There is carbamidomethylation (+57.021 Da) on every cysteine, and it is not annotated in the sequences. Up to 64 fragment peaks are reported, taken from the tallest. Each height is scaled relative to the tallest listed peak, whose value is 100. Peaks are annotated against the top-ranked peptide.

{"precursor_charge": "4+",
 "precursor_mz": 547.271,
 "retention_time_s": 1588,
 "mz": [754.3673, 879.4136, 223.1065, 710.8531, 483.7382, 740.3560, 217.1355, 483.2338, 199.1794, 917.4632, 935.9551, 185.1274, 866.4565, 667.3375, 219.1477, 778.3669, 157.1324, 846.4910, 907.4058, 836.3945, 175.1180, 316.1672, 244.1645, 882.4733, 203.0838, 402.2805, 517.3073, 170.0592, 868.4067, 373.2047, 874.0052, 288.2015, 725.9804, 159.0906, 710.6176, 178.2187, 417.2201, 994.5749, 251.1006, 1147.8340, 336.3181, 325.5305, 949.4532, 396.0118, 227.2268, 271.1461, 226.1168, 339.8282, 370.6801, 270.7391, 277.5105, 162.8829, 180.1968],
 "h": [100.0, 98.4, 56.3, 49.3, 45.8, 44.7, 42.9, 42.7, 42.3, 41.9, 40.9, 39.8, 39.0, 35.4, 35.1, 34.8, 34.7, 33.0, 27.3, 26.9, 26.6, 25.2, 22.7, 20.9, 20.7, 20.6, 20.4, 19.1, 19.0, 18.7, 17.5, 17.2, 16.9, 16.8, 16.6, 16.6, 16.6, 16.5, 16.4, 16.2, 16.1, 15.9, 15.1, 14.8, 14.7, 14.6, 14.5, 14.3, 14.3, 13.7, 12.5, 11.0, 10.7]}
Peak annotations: 754.3673: y(15)(2+); 879.4136: y(17)(2+); 710.8531: y(14)(2+); 917.4632: y(8); 935.9551: y(18)(2+); 185.1274: b(2); 667.3375: y(13)(2+); 157.1324: a(2); 175.1180: y(1); 316.1672: b(3); 402.2805: y(3); 517.3073: y(4)
Match: IAMLSYSSGSSGKGDEVDKVR
ID confidence: almost certain
Lower-ranked matches: n/a
Modified residues: none; Molecular formula: C91H152N26O34S; Calculated monoisotopic mass: 2185.0685 Da; Explained intensity: 36%; From protein: Phosphate acetyltransferase (Fjoh_3529, A5FE25); Protein positions: 570-590; Precursor neutral mass: 2185.055 Da; Residues the ladder does not order: I1-A2, S5-Y6, G9-K13, G14-V17, K19-V20

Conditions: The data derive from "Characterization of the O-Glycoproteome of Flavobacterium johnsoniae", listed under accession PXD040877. Organism: Flavobacterium johnsoniae UW101. Sample details: strain: UW101; material: soluble fraction; extract: SDS-PAGE gel bands, trypsin digest. Proteins were cut into peptides with trypsin. Acquisition was done on Orbitrap Fusion Lumos.